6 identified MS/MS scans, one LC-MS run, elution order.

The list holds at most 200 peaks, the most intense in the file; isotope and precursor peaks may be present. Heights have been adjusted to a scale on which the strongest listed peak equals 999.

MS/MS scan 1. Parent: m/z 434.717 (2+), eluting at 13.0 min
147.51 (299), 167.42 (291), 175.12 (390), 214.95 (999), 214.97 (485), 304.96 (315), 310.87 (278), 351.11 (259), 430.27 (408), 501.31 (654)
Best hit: DDHALAAR (90%)
Bond coverage: 3 of 7
Labelled peaks: 175.12 is y_1, 430.27 is y_4, 501.31 is y_5

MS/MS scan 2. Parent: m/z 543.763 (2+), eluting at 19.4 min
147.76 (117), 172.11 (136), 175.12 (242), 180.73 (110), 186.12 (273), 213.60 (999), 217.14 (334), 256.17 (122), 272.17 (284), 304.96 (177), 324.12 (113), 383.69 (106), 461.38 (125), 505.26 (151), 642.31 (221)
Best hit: MLAEHGMAAR (90%)
Bond coverage: 3 of 9
Labelled peaks: 175.12 is y_1, 217.14 is a_2, 505.26 is y_5, 642.31 is y_6

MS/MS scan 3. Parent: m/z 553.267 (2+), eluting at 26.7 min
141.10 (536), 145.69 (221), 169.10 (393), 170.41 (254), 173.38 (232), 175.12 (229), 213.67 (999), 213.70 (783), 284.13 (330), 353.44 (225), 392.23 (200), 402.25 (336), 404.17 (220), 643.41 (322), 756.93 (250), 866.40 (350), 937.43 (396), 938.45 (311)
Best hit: APADYADLNR (90%)
Bond coverage: 4 of 9
Labelled peaks: 141.10 is a_2, 169.10 is b_2, 175.12 is y_1, 402.25 is y_3, 866.40 is y_7, 937.43 is y_8

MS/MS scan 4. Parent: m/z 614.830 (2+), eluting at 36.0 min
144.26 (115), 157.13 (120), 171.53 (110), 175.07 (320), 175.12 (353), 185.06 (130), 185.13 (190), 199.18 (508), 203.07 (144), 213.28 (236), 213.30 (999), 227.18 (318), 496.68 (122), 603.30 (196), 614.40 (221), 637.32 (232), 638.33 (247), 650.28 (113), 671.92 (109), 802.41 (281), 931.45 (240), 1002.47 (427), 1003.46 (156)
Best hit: LLAEAQAELDR (99%)
Bond coverage: 5 of 10
Labelled peaks: 157.13 is int LA-CO, 175.12 is y_1, 185.13 is int LA, 199.18 is a_2, 227.18 is b_2, 603.30 is y_5, 802.41 is y_7, 931.45 is y_8, 1002.47 is y_9

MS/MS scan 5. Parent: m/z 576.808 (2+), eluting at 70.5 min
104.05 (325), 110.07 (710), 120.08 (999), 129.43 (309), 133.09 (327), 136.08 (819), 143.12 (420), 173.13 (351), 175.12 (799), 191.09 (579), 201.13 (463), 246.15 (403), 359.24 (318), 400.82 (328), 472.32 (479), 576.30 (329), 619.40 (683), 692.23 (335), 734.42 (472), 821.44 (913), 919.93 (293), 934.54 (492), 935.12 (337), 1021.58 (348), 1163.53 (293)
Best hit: MSLSDFLLAR (99%)
Bond coverage: 9 of 9
Labelled peaks: 104.05 is imm. M, 120.08 is imm. F, 175.12 is y_1, 191.09 is a_2, 246.15 is y_2, 359.24 is y_3, 472.32 is y_4, 619.40 is y_5, 734.42 is y_6, 821.44 is y_7, 934.54 is y_8, 1021.58 is y_9

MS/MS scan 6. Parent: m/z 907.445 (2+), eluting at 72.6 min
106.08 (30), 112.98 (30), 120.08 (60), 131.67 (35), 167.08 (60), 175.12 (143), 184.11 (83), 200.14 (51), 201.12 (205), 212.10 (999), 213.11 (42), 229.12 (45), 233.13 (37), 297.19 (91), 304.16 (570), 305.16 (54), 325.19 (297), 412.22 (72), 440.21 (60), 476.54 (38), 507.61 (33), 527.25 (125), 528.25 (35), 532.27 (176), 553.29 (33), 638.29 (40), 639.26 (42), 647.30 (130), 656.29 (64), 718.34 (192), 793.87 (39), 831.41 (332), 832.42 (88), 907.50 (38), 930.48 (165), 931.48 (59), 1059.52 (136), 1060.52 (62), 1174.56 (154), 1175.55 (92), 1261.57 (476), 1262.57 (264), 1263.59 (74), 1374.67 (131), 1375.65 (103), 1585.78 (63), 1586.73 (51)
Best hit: DIPNISDEVLADLDER (99%)
Bond coverage: 12 of 15
Labelled peaks: 175.12 is y_1, 184.11 is int PN-CO, 201.12 is a_2, 212.10 is int PN, 213.11 is int PN isotope, 229.12 is b_2, 304.16 is y_2, 325.19 is int IPN, 440.21 is b_4, 532.27 is y_4, 553.29 is b_5, 647.30 is y_5, 656.29 is int PNISDE, 718.34 is y_6, 831.41 is y_7, 832.42 is y_7 isotope, 930.48 is y_8, 1059.52 is y_9, 1060.52 is y_9 isotope, 1174.56 is y_10, 1175.55 is y_10 isotope, 1261.57 is y_11, 1262.57 is y_11 isotope, 1374.67 is y_12, 1585.78 is y_14

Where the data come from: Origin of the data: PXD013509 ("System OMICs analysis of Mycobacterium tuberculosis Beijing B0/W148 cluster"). Taxonomy: Mycobacterium tuberculosis. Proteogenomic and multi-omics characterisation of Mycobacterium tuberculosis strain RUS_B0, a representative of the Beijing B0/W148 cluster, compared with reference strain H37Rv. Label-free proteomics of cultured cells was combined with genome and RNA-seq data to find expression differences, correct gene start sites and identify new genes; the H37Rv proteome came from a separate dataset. Sample details: material: cells; medium: Middlebrook 7H9 with OADC; extract: whole-cell lysate, in-gel trypsin digest. The digest was prepared with trypsin. MS instrument: Q Exactive.